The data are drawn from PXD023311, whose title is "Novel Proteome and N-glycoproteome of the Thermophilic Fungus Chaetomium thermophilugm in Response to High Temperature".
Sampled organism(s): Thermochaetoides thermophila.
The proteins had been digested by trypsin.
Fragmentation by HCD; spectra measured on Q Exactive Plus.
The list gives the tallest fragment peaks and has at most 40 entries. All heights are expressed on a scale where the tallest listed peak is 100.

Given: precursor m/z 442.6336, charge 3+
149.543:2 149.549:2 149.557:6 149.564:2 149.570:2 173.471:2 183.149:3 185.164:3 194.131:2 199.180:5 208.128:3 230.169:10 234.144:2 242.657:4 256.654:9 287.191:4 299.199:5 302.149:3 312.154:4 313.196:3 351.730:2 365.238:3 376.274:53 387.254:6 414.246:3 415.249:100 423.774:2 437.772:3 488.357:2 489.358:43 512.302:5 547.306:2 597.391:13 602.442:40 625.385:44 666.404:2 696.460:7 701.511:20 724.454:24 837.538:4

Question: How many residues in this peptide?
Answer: 8 residues.

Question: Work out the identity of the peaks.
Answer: 230.169: whole tag | 287.191: b1 | 376.274: y1 | 387.254: a2 | 415.249: b2 | 489.358: y2 | 512.302: b3 | 597.391: a4 | 602.442: y3 | 625.385: b4 | 696.460: a5 | 701.511: y4 | 724.454: b5 | 837.538: b6

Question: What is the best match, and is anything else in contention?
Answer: (+229.16)-GQPLVLIK(+229.16)
Certainty: 99%
Could also be: none

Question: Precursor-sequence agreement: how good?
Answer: Referenced to the computed m/z of 442.6355, the error is -4.4 ppm.

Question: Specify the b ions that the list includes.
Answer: b1, b2, b3, b4, b5 and b6.

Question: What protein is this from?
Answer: Prephenate dehydrogenase [NADP(+)] (CTHT_0027030, G0S6V7, Chaetomium thermophilum), residues 157 to 164.